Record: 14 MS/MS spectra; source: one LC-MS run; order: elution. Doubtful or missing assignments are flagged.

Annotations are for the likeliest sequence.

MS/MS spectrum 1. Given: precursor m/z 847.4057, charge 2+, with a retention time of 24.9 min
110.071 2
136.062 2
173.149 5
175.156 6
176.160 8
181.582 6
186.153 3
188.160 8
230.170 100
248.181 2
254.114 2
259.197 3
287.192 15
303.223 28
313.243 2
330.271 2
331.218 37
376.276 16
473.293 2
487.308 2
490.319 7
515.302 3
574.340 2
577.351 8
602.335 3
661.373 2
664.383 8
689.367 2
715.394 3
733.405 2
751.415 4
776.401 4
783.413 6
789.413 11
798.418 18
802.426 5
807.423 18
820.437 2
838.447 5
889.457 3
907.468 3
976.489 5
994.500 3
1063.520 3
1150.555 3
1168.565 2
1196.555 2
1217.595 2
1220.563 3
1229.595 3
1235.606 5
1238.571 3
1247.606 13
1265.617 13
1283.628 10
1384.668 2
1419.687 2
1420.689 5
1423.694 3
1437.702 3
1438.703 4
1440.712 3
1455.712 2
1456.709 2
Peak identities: [(376.276, "y(1)"), (490.319, "y(2)"), (577.351, "y(3)"), (664.383, "y(4)"), (751.415, "y(5)"), (331.218, "b(1)"), (515.302, "b(3)"), (602.335, "b(4)"), (689.367, "b(5)"), (776.401, "b(6)"), (473.293, "y(2)-NH3"), (733.405, "y(5)-H2O"), (820.437, "y(6)-H3PO4"), (907.468, "y(7)-H3PO4"), (994.500, "y(8)-H3PO4"), (1168.565, "y(10)-H3PO4"), (1265.617, "y(11)-H3PO4"), (1220.563, "b(11)-H3PO4"), (303.223, "a(1)"), (487.308, "a(3)"), (574.340, "a(4)"), (661.373, "a(5)"), (798.418, "precursor-H3PO4²⁺"), (230.170, "cleaved tag")]
Likeliest peptide: (+229.16)-TPSSSSS(+79.97)SSSNK(+229.16)
Estimated confidence: low
Could also be: (+229.16)-TPSSSS(+79.97)SSSSNK(+229.16) (low); (+229.16)-TPSSSSSS(+79.97)SSNK(+229.16) (very low)
The fragments leave the site open.

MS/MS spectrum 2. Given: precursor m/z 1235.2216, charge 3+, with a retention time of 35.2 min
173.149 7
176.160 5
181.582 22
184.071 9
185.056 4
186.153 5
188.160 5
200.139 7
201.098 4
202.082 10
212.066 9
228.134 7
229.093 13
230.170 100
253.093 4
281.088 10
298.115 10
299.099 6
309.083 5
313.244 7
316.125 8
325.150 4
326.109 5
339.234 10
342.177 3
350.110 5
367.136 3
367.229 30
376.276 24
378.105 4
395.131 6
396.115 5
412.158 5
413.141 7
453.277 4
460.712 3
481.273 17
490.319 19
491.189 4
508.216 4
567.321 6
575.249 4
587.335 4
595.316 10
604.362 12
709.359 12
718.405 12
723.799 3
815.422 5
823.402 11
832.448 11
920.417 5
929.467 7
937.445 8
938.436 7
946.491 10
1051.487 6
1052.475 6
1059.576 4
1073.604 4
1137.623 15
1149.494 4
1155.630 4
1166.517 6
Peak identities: [(376.276, "y(1)"), (490.319, "y(2)"), (604.362, "y(3)"), (718.405, "y(4)"), (832.448, "y(5)"), (946.491, "y(6)"), (1059.576, "y(7)"), (367.229, "b(1)"), (481.273, "b(2)"), (595.316, "b(3)"), (709.359, "b(4)"), (823.402, "b(5)"), (937.445, "b(6)"), (1051.487, "b(7)"), (587.335, "y(3)-NH3"), (815.422, "y(5)-NH3"), (929.467, "y(6)-NH3"), (920.417, "b(6)-NH3"), (460.712, "b(6)-NH3²⁺"), (339.234, "a(1)"), (453.277, "a(2)"), (567.321, "a(3)"), (298.115, "internal-NNS-H2O"), (316.125, "internal-NNS"), (342.177, "internal-NNI"), (395.131, "internal-INS(+79.97)"), (230.170, "cleaved tag")]
Likeliest peptide: (+229.16)-HNNNNNNNSNNINSNNINS(+79.97)NNINNNNNK(+229.16)
Estimated confidence: low
Could also be: (+229.16)-HNNNNNNNSNNINS(+79.97)NNINSNNINNNNNK(+229.16) (very low); (+229.16)-HNNNNNNNS(+79.97)NNINSNNINSNNINNNNNK(+229.16) (very low)
The fragments leave the site open.

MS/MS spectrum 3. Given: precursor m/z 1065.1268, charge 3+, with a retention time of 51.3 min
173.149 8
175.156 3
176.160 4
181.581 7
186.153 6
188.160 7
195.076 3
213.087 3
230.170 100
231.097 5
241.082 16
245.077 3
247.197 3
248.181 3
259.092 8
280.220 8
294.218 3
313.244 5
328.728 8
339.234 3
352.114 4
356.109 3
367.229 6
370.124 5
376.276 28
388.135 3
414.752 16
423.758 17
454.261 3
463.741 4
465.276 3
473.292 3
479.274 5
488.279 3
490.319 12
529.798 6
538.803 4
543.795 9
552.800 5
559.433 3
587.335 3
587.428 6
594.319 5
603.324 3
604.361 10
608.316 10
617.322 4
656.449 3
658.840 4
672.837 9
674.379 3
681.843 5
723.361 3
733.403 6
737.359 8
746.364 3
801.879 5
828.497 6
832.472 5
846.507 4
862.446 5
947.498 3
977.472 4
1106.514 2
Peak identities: [(376.276, "y(1)"), (490.319, "y(2)"), (604.361, "y(3)"), (733.403, "y(4)"), (862.446, "y(5)"), (977.472, "y(6)"), (1106.514, "y(7)"), (587.428, "b(1)"), (294.218, "b(1)²⁺"), (463.741, "b(4)²⁺"), (473.292, "y(2)-NH3"), (587.335, "y(3)-NH3"), (656.449, "b(2)-H3PO4"), (328.728, "b(2)-H3PO4²⁺"), (828.497, "b(4)-H3PO4"), (414.752, "b(4)-H3PO4²⁺"), (479.274, "b(5)-H3PO4²⁺"), (543.795, "b(6)-H3PO4²⁺"), (608.316, "b(7)-H3PO4²⁺"), (672.837, "b(8)-H3PO4²⁺"), (737.359, "b(9)-H3PO4²⁺"), (801.879, "b(10)-H3PO4²⁺"), (559.433, "a(1)"), (370.124, "internal-EEE-H2O"), (388.135, "internal-EEE"), (230.170, "cleaved tag")]
Likeliest peptide: (+229.16)-K(+229.16)S(+79.97)GDEEEEEEEEEEDEENNK(+229.16)
Estimated confidence: very high
Could also be: none found
Theoretical neutral mass: 3192.3600 Da; Cleavages seen: 9 of 19; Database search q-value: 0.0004

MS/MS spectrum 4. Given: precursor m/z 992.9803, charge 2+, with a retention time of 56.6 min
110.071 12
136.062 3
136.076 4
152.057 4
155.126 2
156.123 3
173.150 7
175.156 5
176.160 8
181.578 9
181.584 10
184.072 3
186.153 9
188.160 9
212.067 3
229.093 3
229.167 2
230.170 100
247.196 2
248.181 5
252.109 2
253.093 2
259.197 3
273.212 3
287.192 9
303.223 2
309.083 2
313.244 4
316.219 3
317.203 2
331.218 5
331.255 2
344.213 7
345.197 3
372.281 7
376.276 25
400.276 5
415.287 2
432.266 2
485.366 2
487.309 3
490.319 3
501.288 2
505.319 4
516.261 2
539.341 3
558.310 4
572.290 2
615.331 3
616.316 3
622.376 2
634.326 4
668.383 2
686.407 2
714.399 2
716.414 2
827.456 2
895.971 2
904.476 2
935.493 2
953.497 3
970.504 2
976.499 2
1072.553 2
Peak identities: [(376.276, "y(1)"), (505.319, "y(2)"), (668.383, "y(3)"), (970.504, "y(6)"), (331.218, "b(1)"), (432.266, "b(2)"), (634.326, "b(4)"), (487.309, "y(2)-H2O"), (501.288, "b(3)-H2O"), (616.316, "b(4)-H2O"), (303.223, "a(1)"), (136.076, "immonium Y"), (230.170, "cleaved tag")]
Likeliest peptide: (+229.16)-TTSDVT(+79.97)TTNSYEK(+229.16)
Estimated confidence: very low
Could also be: (+229.16)-TTSDVTT(+79.97)TNSYEK(+229.16) (very low); (+229.16)-TTSDVTTTNS(+79.97)YEK(+229.16) (very low); (+229.16)-TTSDVTTT(+79.97)NSYEK(+229.16) (very low)
The fragments leave the site open.

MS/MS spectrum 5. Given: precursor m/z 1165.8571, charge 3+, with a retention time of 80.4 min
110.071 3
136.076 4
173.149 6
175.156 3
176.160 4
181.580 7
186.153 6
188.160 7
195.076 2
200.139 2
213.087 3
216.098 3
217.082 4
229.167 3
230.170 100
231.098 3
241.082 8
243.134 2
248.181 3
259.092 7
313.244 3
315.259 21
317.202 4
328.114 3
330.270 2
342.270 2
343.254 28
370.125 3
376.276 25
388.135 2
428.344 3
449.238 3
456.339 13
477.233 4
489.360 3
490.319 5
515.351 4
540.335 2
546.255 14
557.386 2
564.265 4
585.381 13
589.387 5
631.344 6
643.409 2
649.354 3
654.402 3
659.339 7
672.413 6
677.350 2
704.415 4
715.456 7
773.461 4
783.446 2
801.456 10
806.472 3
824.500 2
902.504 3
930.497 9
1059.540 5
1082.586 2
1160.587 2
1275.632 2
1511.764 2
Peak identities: [(376.276, "y(1)"), (343.254, "b(1)"), (456.339, "b(2)"), (585.381, "b(3)"), (672.413, "b(4)"), (801.456, "b(5)"), (930.497, "b(6)"), (1059.540, "b(7)"), (1160.587, "b(8)"), (515.351, "y(2)-NH3"), (643.409, "y(3)-NH3"), (806.472, "y(4)-NH3"), (654.402, "b(4)-H2O"), (783.446, "b(5)-H2O"), (315.259, "a(1)"), (428.344, "a(2)"), (557.386, "a(3)"), (773.461, "a(5)"), (902.504, "a(6)"), (370.125, "internal-EEE-H2O"), (388.135, "internal-EEE"), (136.076, "immonium Y"), (230.170, "cleaved tag")]
Likeliest peptide: (+229.16)-IIESEEETNINS(+79.97)DDEEEEEEYQRK(+229.16)
Estimated confidence: moderate
Could also be: (+229.16)-IIESEEETNINSDDEEEEEEY(+79.97)QRK(+229.16) (very low)
The fragments leave the site open.

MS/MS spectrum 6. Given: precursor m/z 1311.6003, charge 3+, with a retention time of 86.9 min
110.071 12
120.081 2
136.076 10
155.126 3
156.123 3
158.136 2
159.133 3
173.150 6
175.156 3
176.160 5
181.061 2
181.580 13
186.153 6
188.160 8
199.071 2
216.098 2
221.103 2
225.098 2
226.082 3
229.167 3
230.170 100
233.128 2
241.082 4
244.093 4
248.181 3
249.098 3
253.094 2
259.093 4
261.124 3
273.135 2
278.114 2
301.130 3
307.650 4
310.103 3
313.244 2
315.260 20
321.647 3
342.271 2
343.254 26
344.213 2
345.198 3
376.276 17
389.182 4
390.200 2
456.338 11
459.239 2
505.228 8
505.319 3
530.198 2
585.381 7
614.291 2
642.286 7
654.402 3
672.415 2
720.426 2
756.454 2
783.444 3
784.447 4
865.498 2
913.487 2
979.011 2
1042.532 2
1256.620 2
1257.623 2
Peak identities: [(376.276, "y(1)"), (784.447, "y(8)²⁺"), (913.487, "y(10)²⁺"), (343.254, "b(1)"), (456.338, "b(2)"), (585.381, "b(3)"), (672.415, "b(4)"), (654.402, "b(4)-H2O"), (783.444, "b(5)-H2O"), (1256.620, "b(9)-H3PO4"), (315.260, "a(1)"), (136.076, "immonium Y"), (230.170, "cleaved tag"), (1257.623, "b(9)-H3PO4 M+1")]
Likeliest peptide: (+229.16)-IIESEEET(+79.97)NINS(+79.97)DDEEEEEEYQRK(+229.16)K(+229.16)
Estimated confidence: low
Could also be: (+229.16)-IIES(+79.97)EEETNINS(+79.97)DDEEEEEEYQRK(+229.16)K(+229.16) (very low)
The fragments leave the site open.

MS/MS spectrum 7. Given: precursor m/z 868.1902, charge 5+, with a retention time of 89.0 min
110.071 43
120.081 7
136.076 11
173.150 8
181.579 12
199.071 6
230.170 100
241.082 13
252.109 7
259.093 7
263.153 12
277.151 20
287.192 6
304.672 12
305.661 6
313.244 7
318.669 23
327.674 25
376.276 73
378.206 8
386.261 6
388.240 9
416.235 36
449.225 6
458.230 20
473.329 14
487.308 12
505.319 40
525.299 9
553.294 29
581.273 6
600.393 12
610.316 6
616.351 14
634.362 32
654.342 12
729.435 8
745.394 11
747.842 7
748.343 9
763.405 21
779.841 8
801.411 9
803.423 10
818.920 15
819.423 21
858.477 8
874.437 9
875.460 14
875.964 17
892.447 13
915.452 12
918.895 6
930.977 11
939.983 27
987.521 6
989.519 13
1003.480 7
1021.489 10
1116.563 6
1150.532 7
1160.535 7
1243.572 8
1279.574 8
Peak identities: [(376.276, "y(1)"), (505.319, "y(2)"), (634.362, "y(3)"), (763.405, "y(4)"), (892.447, "y(5)"), (1021.489, "y(6)"), (1150.532, "y(7)"), (1279.574, "y(8)"), (818.920, "y(9)²⁺"), (875.460, "y(10)²⁺"), (939.983, "y(11)²⁺"), (989.519, "y(12)²⁺"), (287.192, "b(1)"), (416.235, "b(2)"), (553.294, "b(3)"), (277.151, "b(3)²⁺"), (654.342, "b(4)"), (327.674, "b(4)²⁺"), (801.411, "b(5)"), (915.452, "b(6)"), (458.230, "b(6)²⁺"), (1160.535, "b(8)"), (779.841, "b(11)²⁺"), (487.308, "y(2)-H2O"), (616.351, "y(3)-H2O"), (745.394, "y(4)-H2O"), (874.437, "y(5)-H2O"), (1003.480, "y(6)-H2O"), (930.977, "y(11)-H2O²⁺"), (318.669, "b(4)-H2O²⁺"), (449.225, "b(6)-H2O²⁺"), (1243.572, "b(9)-CH4SO"), (388.240, "a(2)"), (525.299, "a(3)"), (241.082, "internal-EE-H2O"), (252.109, "internal-HN"), (259.093, "internal-EE"), (600.393, "internal-ELK(+229.16)"), (729.435, "internal-ELK(+229.16)E"), (110.071, "immonium H"), (120.081, "immonium F"), (136.076, "immonium Y"), (230.170, "cleaved tag"), (819.423, "y(9)²⁺ M+1"), (875.964, "y(10)²⁺ M+1")]
Likeliest peptide: (+229.16)-GEHTFNMNM(+15.99)HNYNNNS(+79.97)EVELK(+229.16)EEEEEEEK(+229.16)
Estimated confidence: high
Could also be: (+229.16)-GEHTFNMNM(+15.99)HNY(+79.97)NNNSEVELK(+229.16)EEEEEEEK(+229.16) (very low); (+229.16)-GEHTFNM(+15.99)NMHNYNNNS(+79.97)EVELK(+229.16)EEEEEEEK(+229.16) (very low)
The fragments leave the site open.
Theoretical neutral mass: 4335.9182 Da; Cleavages seen: 20 of 28; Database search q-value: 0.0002

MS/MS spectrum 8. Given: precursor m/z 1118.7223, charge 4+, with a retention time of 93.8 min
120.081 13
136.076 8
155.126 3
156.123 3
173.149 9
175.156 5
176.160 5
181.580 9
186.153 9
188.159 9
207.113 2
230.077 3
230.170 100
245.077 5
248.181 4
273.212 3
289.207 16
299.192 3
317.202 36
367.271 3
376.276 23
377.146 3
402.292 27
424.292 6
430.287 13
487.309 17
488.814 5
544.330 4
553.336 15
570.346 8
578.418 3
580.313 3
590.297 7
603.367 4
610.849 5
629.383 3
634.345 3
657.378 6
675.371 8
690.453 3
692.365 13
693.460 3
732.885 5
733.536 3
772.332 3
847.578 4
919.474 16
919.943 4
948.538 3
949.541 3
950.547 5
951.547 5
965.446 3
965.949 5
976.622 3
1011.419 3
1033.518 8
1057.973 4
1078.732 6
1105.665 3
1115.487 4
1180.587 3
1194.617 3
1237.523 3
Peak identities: [(376.276, "y(1)"), (733.536, "y(2)"), (367.271, "y(2)²⁺"), (847.578, "y(3)"), (424.292, "y(3)²⁺"), (976.622, "y(4)"), (488.814, "y(4)²⁺"), (1105.665, "y(5)"), (553.336, "y(5)²⁺"), (610.849, "y(6)²⁺"), (675.371, "y(7)²⁺"), (732.885, "y(8)²⁺"), (317.202, "b(1)"), (430.287, "b(2)"), (487.309, "b(3)"), (634.345, "b(4)"), (544.330, "y(5)-H2O²⁺"), (570.346, "b(4)-CH4SO"), (289.207, "a(1)"), (402.292, "a(2)"), (230.077, "internal-DN"), (245.077, "internal-ED"), (377.146, "internal-FDN"), (120.081, "immonium F"), (136.076, "immonium Y"), (230.170, "cleaved tag")]
Likeliest peptide: (+229.16)-SIGM(+15.99)S(+79.97)FDNFYEGREDSDDEDEEDDEDEENK(+229.16)K(+229.16)
Estimated confidence: moderate
Could also be: (+229.16)-SIGM(+15.99)SFDNFYEGREDS(+79.97)DDEDEEDDEDEENK(+229.16)K(+229.16) (very low); (+229.16)-SIGM(+15.99)SFDNFY(+79.97)EGREDSDDEDEEDDEDEENK(+229.16)K(+229.16) (very low)
The fragments leave the site open.

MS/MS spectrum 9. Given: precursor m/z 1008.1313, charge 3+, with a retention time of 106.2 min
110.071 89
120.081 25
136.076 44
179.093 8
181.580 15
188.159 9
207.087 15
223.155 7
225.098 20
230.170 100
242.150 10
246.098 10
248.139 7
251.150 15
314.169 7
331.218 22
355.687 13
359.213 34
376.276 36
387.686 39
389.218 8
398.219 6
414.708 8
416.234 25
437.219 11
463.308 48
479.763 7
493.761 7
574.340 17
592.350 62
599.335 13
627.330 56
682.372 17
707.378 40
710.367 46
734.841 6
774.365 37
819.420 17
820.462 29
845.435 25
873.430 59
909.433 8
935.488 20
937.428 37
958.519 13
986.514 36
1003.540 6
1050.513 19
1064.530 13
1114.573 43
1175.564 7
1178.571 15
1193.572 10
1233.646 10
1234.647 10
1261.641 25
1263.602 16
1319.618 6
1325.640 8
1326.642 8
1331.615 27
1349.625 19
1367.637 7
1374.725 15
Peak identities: [(376.276, "y(1)"), (463.308, "y(2)"), (592.350, "y(3)"), (707.378, "y(4)"), (820.462, "y(5)"), (935.488, "y(6)"), (1064.530, "y(7)"), (1193.572, "y(8)"), (359.213, "b(1)"), (416.234, "b(2)"), (627.330, "b(4)"), (774.365, "b(5)"), (937.428, "b(6)"), (1050.513, "b(7)"), (1178.571, "b(8)"), (1325.640, "b(9)"), (223.155, "y(2)-H2O²⁺"), (574.340, "y(3)-H2O"), (1175.564, "y(8)-H2O"), (1349.625, "y(10)-H3PO4"), (398.219, "b(2)-H2O"), (710.367, "b(5)-CH4SO"), (873.430, "b(6)-CH4SO"), (986.514, "b(7)-CH4SO"), (1114.573, "b(8)-CH4SO"), (1261.641, "b(9)-CH4SO"), (1374.725, "b(10)-CH4SO"), (331.218, "a(1)"), (599.335, "a(4)"), (909.433, "a(6)"), (207.087, "internal-HS-H2O"), (225.098, "internal-HS"), (242.150, "internal-IQ"), (251.150, "internal-LH"), (389.218, "internal-IQF"), (110.071, "immonium H"), (120.081, "immonium F"), (136.076, "immonium Y"), (230.170, "cleaved tag"), (1326.642, "b(9) M+1")]
Likeliest peptide: (+229.16)-EGPNM(+15.99)YIQFLHSS(+79.97)EEDIDESK(+229.16)
Estimated confidence: low
Could also be: (+229.16)-EGPNM(+15.99)YIQFLHS(+79.97)SEEDIDESK(+229.16) (low)
The fragments leave the site open.

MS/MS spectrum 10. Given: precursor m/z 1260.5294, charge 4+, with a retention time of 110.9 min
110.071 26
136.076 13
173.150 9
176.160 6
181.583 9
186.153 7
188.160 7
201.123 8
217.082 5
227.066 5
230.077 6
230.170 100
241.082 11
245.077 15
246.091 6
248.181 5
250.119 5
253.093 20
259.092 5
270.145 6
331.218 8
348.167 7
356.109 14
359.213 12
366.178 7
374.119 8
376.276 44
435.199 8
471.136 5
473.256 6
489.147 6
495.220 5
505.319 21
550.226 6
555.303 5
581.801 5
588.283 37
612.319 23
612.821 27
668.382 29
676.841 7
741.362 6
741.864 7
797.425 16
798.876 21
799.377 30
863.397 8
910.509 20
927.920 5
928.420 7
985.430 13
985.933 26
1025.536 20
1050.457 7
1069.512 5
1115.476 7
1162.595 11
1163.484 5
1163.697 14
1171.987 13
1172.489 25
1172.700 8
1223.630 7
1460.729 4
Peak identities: [(376.276, "y(1)"), (505.319, "y(2)"), (668.382, "y(3)"), (797.425, "y(4)"), (910.509, "y(5)"), (1025.536, "y(6)"), (1162.595, "y(7)"), (581.801, "y(7)²⁺"), (1163.484, "y(16)²⁺"), (359.213, "b(1)"), (473.256, "b(2)"), (588.283, "b(3)"), (1223.630, "b(6)"), (612.319, "b(6)²⁺"), (676.841, "b(7)²⁺"), (741.362, "b(8)²⁺"), (798.876, "b(9)²⁺"), (863.397, "b(10)²⁺"), (927.920, "b(11)²⁺"), (985.430, "b(12)²⁺"), (1171.987, "b(15)²⁺"), (331.218, "a(1)"), (201.123, "internal-SI"), (217.082, "internal-DE-CO"), (227.066, "internal-DE-H2O"), (230.077, "internal-ND"), (241.082, "internal-EE-H2O"), (245.077, "internal-DE"), (246.091, "internal-NM"), (253.093, "internal-HD"), (259.092, "internal-EE"), (356.109, "internal-DEE-H2O"), (366.178, "internal-IHD"), (374.119, "internal-DEE"), (489.147, "internal-DEED"), (495.220, "internal-HDLE"), (110.071, "immonium H"), (136.076, "immonium Y"), (230.170, "cleaved tag"), (612.821, "b(6)²⁺ M+1"), (741.864, "b(8)²⁺ M+1"), (799.377, "b(9)²⁺ M+1"), (928.420, "b(11)²⁺ M+1"), (985.933, "b(12)²⁺ M+1"), (1172.489, "b(15)²⁺ M+1")]
Likeliest peptide: (+229.16)-ENDK(+229.16)YDEEDEEDEEDIEEDNMNY(+79.97)MDSIHDLEYEK(+229.16)
Estimated confidence: low
Could also be: (+229.16)-ENDK(+229.16)YDEEDEEDEEDIEEDNMNYMDS(+79.97)IHDLEYEK(+229.16) (low)
The fragments leave the site open.

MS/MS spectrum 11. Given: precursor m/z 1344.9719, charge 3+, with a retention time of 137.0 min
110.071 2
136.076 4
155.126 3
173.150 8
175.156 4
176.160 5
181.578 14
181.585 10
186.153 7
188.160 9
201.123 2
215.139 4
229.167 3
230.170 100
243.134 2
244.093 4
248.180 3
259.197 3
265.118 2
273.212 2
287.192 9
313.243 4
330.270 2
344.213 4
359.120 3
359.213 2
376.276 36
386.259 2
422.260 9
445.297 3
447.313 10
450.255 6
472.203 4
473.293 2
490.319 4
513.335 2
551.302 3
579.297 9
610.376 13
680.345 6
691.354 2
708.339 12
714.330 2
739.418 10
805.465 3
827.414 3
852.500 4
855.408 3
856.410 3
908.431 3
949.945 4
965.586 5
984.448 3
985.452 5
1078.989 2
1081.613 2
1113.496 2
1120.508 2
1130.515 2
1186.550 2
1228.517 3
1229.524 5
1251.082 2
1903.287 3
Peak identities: [(376.276, "y(1)"), (447.313, "y(2)"), (610.376, "y(3)"), (739.418, "y(4)"), (852.500, "y(5)"), (965.586, "y(6)"), (287.192, "b(1)"), (450.255, "b(2)"), (579.297, "b(3)"), (708.339, "b(4)"), (855.408, "b(5)"), (984.448, "b(6)"), (1113.496, "b(7)"), (1228.517, "b(8)"), (949.945, "b(12)-NH3²⁺"), (1078.989, "b(14)-NH3²⁺"), (259.197, "a(1)"), (422.260, "a(2)"), (551.302, "a(3)"), (680.345, "a(4)"), (827.414, "a(5)"), (359.120, "internal-NED"), (472.203, "internal-INED"), (136.076, "immonium Y"), (230.170, "cleaved tag"), (856.410, "b(5) M+1")]
Likeliest peptide: (+229.16)-GYEEFEEDDK(+229.16)NTEET(+79.97)LEINEDLIEYAK(+229.16)
Estimated confidence: low
Could also be: (+229.16)-GYEEFEEDDK(+229.16)NT(+79.97)EETLEINEDLIEYAK(+229.16) (low)
The fragments leave the site open.

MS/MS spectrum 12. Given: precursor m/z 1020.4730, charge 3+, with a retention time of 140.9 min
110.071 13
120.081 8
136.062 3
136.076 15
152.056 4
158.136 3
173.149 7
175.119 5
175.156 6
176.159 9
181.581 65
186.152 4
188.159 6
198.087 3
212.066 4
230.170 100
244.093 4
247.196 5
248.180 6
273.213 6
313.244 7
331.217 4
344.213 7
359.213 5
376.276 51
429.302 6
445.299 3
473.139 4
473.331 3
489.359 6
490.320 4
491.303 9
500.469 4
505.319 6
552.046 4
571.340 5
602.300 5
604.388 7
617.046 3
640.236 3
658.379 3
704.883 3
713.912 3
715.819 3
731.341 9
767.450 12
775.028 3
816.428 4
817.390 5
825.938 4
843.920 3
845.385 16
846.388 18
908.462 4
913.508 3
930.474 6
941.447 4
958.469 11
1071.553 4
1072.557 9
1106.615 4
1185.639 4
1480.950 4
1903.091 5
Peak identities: [(376.276, "y(1)"), (491.303, "y(2)"), (604.388, "y(3)"), (767.450, "y(4)"), (344.213, "b(1)"), (602.300, "b(3)"), (731.341, "b(4)"), (845.385, "b(5)"), (958.469, "b(6)"), (1071.553, "b(7)"), (941.447, "b(6)-NH3"), (817.390, "a(5)"), (930.474, "a(6)"), (136.076, "immonium Y"), (230.170, "cleaved tag"), (846.388, "b(5) M+1")]
Likeliest peptide: (+229.16)-NEEENILLQNNSMS(+79.97)S(+79.97)SIYIDK(+229.16)
Estimated confidence: very low
Could also be: (+229.16)-NEEENILLQNNSMSS(+79.97)S(+79.97)IYIDK(+229.16) (very low); (+229.16)-NEEENILLQNNSMS(+79.97)SS(+79.97)IYIDK(+229.16) (very low); (+229.16)-NEEENILLQNNS(+79.97)MSS(+79.97)SIYIDK(+229.16) (very low)
The fragments leave the site open.

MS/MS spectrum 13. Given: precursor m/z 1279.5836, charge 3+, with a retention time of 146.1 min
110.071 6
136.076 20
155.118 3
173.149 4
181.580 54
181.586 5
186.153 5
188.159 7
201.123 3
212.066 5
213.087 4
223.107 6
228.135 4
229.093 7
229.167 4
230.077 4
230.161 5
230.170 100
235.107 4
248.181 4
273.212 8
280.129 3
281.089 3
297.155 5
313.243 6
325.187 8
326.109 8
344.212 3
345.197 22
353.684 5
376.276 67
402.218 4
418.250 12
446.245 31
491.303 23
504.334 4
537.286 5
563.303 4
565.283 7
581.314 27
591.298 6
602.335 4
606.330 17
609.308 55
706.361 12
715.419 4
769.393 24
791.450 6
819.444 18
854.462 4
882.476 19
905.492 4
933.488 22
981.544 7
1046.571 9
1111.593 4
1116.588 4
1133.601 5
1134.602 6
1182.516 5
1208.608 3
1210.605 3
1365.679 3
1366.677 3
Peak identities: [(376.276, "y(1)"), (491.303, "y(2)"), (606.330, "y(3)"), (769.393, "y(4)"), (882.476, "y(5)"), (981.544, "y(6)"), (345.197, "b(1)"), (446.245, "b(2)"), (609.308, "b(3)"), (706.361, "b(4)"), (819.444, "b(5)"), (933.488, "b(6)"), (1046.571, "b(7)"), (1133.601, "b(8)"), (1365.679, "y(10)-H3PO4"), (591.298, "b(3)-H2O"), (418.250, "a(2)"), (581.314, "a(3)"), (791.450, "a(5)"), (905.492, "a(6)"), (201.123, "internal-LS"), (228.135, "internal-IN"), (229.093, "internal-NN"), (281.089, "internal-S(+79.97)I"), (325.187, "internal-PIN"), (136.076, "immonium Y"), (230.170, "cleaved tag"), (1134.602, "b(8) M+1"), (1366.677, "y(10)-H3PO4 M+1")]
Likeliest peptide: (+229.16)-DTYPINLSYNNNINNNS(+79.97)IS(+79.97)GEEVLYDDK(+229.16)
Estimated confidence: low
Could also be: (+229.16)-DTYPINLSY(+79.97)NNNINNNSIS(+79.97)GEEVLYDDK(+229.16) (very low); (+229.16)-DTYPINLSY(+79.97)NNNINNNS(+79.97)ISGEEVLYDDK(+229.16) (very low)
The fragments leave the site open.

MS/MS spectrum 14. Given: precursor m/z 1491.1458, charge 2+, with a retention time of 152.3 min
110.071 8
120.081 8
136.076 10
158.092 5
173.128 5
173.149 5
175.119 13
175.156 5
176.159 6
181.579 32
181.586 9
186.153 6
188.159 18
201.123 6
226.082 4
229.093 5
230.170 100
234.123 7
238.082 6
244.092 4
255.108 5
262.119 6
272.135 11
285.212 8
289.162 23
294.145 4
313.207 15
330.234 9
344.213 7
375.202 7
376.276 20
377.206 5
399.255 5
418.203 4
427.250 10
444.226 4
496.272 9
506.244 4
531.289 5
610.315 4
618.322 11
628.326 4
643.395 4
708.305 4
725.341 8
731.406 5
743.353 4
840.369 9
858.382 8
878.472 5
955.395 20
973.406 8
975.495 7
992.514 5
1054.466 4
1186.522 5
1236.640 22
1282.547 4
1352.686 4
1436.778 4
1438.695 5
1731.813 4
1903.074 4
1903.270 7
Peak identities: [(175.119, "y(1)"), (289.162, "y(2)"), (418.203, "y(3)"), (531.289, "y(4)"), (618.322, "y(5)"), (731.406, "y(6)"), (878.472, "y(7)"), (992.514, "y(8)"), (1236.640, "y(10)"), (1438.695, "y(12)"), (377.206, "b(1)"), (158.092, "y(1)-NH3"), (272.135, "y(2)-NH3"), (975.495, "y(8)-NH3"), (427.250, "b(2)-CH4SO"), (375.202, "internal-INF"), (506.244, "internal-MINF"), (120.081, "immonium F"), (230.170, "cleaved tag")]
Likeliest peptide: (+229.16)-M(+15.99)NS(+79.97)NDDDVNNVSDMINFISLENR
Estimated confidence: high
Could also be: none found
Theoretical neutral mass: 2980.2783 Da; Cleavages seen: 11 of 22; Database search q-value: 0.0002

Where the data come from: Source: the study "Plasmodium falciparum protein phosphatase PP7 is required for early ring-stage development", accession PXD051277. The sample was prepared from Plasmodium falciparum 3D7. The sample: strain: 3D7 DiCre PP7-HA:loxP; material: schizonts (saponin-lysed parasite pellet); medium: RPMI 1640 with Albumax II in human erythrocytes; extract: SMOAC phosphopeptide enrichment, basic reversed-phase fractionation; tmt channels: vehicle (DMSO) vs rapamycin-induced PP7 disruption, 5 each; fraction: fraction 4. Digest: trypsin. The fragmentation method was HCD, and the measurements were made on Orbitrap Eclipse.